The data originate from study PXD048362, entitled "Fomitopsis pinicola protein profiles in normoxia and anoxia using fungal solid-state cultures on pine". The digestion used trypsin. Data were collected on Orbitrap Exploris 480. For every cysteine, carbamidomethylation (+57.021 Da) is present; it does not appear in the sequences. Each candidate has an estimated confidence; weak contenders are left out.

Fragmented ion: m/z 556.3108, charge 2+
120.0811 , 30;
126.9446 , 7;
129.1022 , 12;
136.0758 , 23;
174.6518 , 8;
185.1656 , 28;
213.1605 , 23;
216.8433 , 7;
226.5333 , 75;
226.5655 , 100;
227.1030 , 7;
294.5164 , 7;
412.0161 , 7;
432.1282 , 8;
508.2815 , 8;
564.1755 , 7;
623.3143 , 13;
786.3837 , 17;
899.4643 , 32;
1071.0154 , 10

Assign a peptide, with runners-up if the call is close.
VLLYDLYGR
Match confidence: near certain

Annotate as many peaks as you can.
136.0758 immonium Y; 185.1656 a2; 213.1605 b2; 508.2815 y4; 623.3143 y5; 786.3837 y6; 899.4643 y7

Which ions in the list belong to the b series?
b2.

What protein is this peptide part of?
Alpha/beta-hydrolase (DAEQUDRAFT_725517, A0A165R3A4, Daedalea quercina), residues 111 to 119; the same sequence is also encoded elsewhere (other genes: 1).